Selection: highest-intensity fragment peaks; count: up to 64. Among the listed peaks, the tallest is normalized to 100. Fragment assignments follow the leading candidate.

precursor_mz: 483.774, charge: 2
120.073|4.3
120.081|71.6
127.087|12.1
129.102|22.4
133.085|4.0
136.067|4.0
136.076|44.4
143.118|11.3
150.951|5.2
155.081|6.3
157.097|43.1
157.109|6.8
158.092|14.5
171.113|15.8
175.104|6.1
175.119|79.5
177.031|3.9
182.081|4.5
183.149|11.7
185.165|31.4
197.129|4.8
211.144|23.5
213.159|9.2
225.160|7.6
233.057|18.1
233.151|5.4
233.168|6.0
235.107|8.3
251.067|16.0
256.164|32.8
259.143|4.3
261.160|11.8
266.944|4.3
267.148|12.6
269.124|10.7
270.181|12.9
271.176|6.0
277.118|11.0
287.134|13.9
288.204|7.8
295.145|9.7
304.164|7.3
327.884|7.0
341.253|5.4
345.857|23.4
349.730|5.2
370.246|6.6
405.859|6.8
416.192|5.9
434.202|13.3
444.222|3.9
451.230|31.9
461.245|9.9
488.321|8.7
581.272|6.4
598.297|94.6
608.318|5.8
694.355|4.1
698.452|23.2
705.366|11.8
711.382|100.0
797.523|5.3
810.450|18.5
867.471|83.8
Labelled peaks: 120.08 [imm. F], 129.10 [a2], 157.10 [b2], 157.11 [y1-H2O], 158.09 [y1-NH3], 175.12 [y1], 185.17 [int(VL-CO)], 213.16 [int(VL)], 256.16 [b3], 261.16 [int(LF)], 267.15 [int(FF-CO)], 270.18 [int(GVL)], 277.12 [int(FE)], 287.13 [y2-NH3], 295.15 [int(FF)], 304.16 [y2], 434.20 [y3-NH3], 451.23 [y3], 581.27 [y4-NH3], 598.30 [y4], 694.36 [y5-NH3], 711.38 [y5], 810.45 [y6], 867.47 [y7]
Leading candidate: VGVLFFER
Match confidence: 0.99
Intensity explained: 66%; Bonds covered: 7 of 7; Neutral mass: 965.533 Da

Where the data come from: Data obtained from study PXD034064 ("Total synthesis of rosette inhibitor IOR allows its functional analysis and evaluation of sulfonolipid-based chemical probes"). Peptides were produced with trypsin as the protease.